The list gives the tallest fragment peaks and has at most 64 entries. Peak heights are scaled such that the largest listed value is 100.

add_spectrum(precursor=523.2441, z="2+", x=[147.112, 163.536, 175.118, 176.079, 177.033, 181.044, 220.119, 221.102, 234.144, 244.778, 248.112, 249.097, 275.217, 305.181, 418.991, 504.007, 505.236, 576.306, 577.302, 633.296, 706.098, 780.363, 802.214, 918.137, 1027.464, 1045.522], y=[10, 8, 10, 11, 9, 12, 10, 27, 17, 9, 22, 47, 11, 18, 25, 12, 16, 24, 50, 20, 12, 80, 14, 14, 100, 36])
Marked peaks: 780.363 y6, 249.097 b2-NH3, 248.112 b2-H2O, 633.296 y5, 505.236 y4, 175.118 y1
Leading candidate: QHFQENSR
Confidence: 0.99
Molecular formula: C43H64N16O15 | Calculated monoisotopic mass: 1044.4737 Da | Explained intensity: 31% | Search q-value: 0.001 | Organism: Homo sapiens | Order not fixed by the main ion series: Q1-H2, E5-S7

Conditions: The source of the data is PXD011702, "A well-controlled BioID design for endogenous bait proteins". The specimen is from Homo sapiens. The sample: strain: HCT116; material: cells; treatment: doxorubicin and biotin; dose: doxorubicin 1 µM; biotin 50 µM; time: 24 h; medium: McCoy's 5A with dialyzed FBS; extract: streptavidin enrichment of biotinylated proteins. Protein digestion was performed with trypsin. Measured on Q Exactive. Fragment m/z values are singly charged equivalents where a charge could be assigned, and as recorded otherwise.